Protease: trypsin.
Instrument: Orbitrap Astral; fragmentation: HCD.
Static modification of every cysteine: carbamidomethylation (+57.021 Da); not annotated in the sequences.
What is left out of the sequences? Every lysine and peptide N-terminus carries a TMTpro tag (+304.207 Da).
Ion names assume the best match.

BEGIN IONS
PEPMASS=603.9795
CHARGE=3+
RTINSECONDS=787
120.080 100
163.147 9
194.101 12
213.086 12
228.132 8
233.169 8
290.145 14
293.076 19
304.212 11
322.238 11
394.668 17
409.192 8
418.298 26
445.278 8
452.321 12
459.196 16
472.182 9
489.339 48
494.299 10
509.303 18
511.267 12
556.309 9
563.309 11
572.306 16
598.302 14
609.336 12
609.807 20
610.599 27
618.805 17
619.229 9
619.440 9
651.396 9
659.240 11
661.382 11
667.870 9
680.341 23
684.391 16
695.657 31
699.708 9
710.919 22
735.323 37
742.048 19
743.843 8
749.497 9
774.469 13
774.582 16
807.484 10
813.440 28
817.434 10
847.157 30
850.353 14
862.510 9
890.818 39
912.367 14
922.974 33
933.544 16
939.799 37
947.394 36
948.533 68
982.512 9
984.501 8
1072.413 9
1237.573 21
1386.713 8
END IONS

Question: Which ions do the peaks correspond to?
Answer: 290.145 (y2+) | 735.323 (y5+) | 850.353 (y6+) | 947.394 (y7+) | 418.298 (b1+) | 489.339 (b2+) | 749.497 (b4+) | 459.196 (y3-NH3+) | 619.229 (y4-NH3+) | 598.302 (prec-NH3+++) | 472.182 (internal PDVC) | 120.080 (imm. F)

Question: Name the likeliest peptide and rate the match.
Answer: LALFNPDVCWDR
Est. probability: 99%

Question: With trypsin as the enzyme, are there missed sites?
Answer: It has none.

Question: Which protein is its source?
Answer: Cytochrome c oxidase subunit NDUFA4 (NDUFA4, O00483), residues 36 to 47.